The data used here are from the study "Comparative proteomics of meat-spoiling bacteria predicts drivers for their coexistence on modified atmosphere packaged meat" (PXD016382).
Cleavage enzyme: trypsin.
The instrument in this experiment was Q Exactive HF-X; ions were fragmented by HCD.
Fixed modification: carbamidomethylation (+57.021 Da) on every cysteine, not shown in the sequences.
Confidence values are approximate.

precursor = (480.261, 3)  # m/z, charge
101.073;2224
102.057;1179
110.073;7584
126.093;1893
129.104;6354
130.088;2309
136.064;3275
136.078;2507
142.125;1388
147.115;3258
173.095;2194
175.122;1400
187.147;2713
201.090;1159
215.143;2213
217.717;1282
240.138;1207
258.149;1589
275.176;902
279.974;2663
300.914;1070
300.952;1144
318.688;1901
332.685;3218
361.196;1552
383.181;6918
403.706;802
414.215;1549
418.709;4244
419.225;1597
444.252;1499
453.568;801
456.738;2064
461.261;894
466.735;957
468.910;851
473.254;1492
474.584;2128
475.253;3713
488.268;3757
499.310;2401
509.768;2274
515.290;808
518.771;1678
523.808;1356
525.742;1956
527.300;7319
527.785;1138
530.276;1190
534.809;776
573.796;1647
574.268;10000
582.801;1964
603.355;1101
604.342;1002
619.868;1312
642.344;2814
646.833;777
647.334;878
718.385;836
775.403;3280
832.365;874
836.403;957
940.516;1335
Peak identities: {"y1 +K": 147.115, "y2 +Q": 275.176, "y5 +LSQ": 603.355, "y6 +D": 718.385, "y7 +G": 775.403, "y8 2+ +H": 456.738, "b4": 414.215, "b5 +I": 527.300, "b6 2+ +H": 332.685, "b7 2+ +G": 361.196, "b8 +D": 836.403, "b8 2+": 418.709, "b9 2+ +L": 475.253, "b10 2+ +S": 518.771, "b11 2+ +Q": 582.801, "b12 2+ +Q": 646.833, "y1-H2O": 129.104, "y1-NH3": 130.088, "y2-NH3": 258.149, "b6-NH3": 647.334, "b9-NH3 2+": 466.735, "b10-H2O 2+": 509.768, "b11-H2O 2+": 573.796, "a5": 499.310, "parent-NH3 3+": 474.584, "internal AE-CO": 173.095, "internal AE": 201.090, "immonium Q": 101.073, "immonium E": 102.057, "immonium H": 110.073}
Match: RAEGIHGDLSQQK (confidence 99%)
Share of listed intensity explained: 52%
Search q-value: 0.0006
Observed mass: 1437.761 Da
Cleavage: one end was not made by the enzyme